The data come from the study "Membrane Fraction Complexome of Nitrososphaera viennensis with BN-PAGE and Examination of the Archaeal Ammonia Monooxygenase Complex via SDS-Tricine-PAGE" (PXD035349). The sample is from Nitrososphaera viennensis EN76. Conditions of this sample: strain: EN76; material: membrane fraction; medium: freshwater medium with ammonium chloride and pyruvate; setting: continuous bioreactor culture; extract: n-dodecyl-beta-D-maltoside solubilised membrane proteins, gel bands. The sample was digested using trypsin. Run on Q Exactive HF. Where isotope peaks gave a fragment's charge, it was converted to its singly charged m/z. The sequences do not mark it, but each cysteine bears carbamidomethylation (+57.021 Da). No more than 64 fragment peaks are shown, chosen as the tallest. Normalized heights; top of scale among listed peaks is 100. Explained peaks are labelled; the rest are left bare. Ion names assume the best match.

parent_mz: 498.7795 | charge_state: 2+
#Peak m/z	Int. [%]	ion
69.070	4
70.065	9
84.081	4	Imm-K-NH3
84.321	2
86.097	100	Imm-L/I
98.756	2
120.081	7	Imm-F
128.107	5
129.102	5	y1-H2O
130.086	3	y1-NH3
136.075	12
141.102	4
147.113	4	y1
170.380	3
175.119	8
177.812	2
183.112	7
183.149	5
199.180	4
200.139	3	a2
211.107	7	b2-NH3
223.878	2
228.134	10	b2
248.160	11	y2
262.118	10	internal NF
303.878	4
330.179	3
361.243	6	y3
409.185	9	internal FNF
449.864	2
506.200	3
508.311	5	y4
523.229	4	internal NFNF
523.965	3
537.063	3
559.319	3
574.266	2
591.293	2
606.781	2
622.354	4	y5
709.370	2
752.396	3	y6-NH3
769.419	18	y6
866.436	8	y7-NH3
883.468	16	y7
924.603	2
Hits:
* INFNFLTK (prob. 99%)
Calculated monoisotopic mass: 995.5440 Da; Error: +0.4 ppm; Protein: Uncharacterized protein (NVIE_021730, A0A060HLV0); Species: Nitrososphaera viennensis; Precursor neutral mass: 995.544 Da